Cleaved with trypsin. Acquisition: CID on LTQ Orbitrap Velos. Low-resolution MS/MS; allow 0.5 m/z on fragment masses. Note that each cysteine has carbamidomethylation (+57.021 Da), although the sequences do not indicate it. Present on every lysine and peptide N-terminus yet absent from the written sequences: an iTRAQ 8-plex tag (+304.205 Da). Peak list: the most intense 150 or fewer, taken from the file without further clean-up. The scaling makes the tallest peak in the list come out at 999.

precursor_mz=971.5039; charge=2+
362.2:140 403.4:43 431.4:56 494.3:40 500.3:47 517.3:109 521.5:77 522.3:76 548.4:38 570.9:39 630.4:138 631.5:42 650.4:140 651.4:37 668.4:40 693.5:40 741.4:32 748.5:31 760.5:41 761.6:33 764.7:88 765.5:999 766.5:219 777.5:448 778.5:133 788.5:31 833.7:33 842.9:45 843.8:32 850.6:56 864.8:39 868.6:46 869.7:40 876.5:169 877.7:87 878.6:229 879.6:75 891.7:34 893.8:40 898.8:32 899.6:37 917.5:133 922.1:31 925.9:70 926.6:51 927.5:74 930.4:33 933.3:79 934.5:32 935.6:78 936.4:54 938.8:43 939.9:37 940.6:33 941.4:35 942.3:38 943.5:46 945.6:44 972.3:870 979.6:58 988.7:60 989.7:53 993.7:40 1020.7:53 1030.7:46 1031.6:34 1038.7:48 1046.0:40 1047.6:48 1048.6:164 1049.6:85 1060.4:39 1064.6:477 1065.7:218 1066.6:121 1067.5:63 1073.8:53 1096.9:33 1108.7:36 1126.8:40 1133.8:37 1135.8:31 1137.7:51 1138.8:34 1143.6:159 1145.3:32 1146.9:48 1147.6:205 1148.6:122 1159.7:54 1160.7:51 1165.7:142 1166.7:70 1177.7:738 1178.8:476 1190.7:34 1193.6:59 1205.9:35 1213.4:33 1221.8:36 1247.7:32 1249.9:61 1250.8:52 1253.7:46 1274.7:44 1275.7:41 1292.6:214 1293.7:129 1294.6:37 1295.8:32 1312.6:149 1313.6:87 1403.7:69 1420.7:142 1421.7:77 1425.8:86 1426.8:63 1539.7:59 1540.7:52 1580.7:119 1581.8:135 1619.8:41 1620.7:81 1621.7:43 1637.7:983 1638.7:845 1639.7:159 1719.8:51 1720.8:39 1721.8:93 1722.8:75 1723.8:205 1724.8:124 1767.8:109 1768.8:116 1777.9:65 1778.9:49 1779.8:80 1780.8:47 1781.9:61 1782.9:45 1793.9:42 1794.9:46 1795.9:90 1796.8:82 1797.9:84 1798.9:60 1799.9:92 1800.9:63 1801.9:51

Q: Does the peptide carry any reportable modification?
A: No modifications to list.

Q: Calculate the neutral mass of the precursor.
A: The neutral mass is 1940.993 Da, from (m/z − 1.00728) × 2.

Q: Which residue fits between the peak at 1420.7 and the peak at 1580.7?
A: Observed difference: 160.0. Matching residue: cysteine (C) with carbamidomethylation. Residue mass: 160.0.

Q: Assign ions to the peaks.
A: 403.4 y3+ +VER, 517.3 y4+ +N, 630.4 y5+ +L, 777.5 y6+ +F, 876.5 y7+ +V, 1064.6 y9+ +TS, 1177.7 y10+ +I, 1292.6 y11+ +D, 1420.7 y12+ +Q, 1580.7 y13+ +C, 362.2 b1+ +G, 650.4 b3+ +CQ, 765.5 b4+ +D, 878.6 b5+ +I, 979.6 b6+ +T, 1066.6 b7+ +S, 1165.7 b8+ +V, 1312.6 b9+ +F, 1425.8 b10+ +L, 1767.8 b13+ +NVE, 500.3 y4-NH3+, 760.5 y6-NH3+, 945.6 y8-H2O+, 1047.6 y9-NH3+, 1159.7 y10-H2O+, 1274.7 y11-H2O+, 1403.7 y12-NH3+, 1048.6 b7-H2O+, 1147.6 b8-H2O+, 494.3 a2+, 850.6 a5+, 1137.7 a8+, 631.5 y5+ 13C, 651.4 b3+ 13C, 766.5 b4+ 13C, 778.5 y6+ 13C, 877.7 y7+ 13C, 879.6 b5+ 13C, 1049.6 b7-H2O+ 13C, 1065.7 y9+ 13C, 1067.5 b7+ 13C, 1166.7 b8+ 13C, 1178.8 y10+ 13C, 1293.7 y11+ 13C, 1313.6 b9+ 13C, 1421.7 y12+ 13C, 1426.8 b10+ 13C, 1581.8 y13+ 13C, 1768.8 b13+ 13C

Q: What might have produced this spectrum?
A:
1) GCQDITSVFLNVER [99%]

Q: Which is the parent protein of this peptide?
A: Putative GTP-binding protein 6 (Gtpbp6, A0A8I5ZU18, Rattus norvegicus), residues 175 to 188; the same sequence is also encoded elsewhere (other genes: 1).

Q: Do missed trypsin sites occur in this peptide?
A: No site was missed.

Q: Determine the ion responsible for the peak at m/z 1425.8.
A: m/z 1425.8 corresponds to b10+, i.e. the first 10 residues (GCQDITSVFL), charge 1+.

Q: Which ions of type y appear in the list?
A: y3, y4, y5, y6, y7, y9, y10, y11, y12 and y13.